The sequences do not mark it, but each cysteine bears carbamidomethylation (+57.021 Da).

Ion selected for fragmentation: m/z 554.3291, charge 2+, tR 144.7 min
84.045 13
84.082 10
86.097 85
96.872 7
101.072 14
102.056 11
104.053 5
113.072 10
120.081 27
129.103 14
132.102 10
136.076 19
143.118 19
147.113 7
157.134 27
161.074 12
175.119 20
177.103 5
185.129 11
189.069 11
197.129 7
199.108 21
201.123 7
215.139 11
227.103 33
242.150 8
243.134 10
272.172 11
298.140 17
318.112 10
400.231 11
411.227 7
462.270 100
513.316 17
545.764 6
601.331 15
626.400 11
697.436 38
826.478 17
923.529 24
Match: ALPEALLQPR 99%
Modifications: none | Molecular formula: C50H86N14O14 | Calculated mass: 1106.6448 Da | Mass error: -1.0 ppm | Bond coverage: 8 of 9 | Observed mass: 1106.644 Da | Order taken from the database: A1-L2
Peak labels: imm. E-H2O 84.045, imm. L/I 86.097, imm. Q 101.072, imm. E 102.056, a2 157.134, y1 175.119, b2 185.129, PE-CO internal 199.108, PE internal 227.103, LQ internal 242.150, y2 272.172, PEA internal 298.140, y3 400.231, b4 411.227, y8 2+ 462.270, y4 513.316, y5 626.400, y6 697.436, y7 826.478, y8 923.529

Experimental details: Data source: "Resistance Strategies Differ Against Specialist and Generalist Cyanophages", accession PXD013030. The sample: organism: Synechococcus; treatment: cyanophage infection. Peptides were produced with trypsin as the protease. Recorded with HCD fragmentation (instrument: Q Exactive).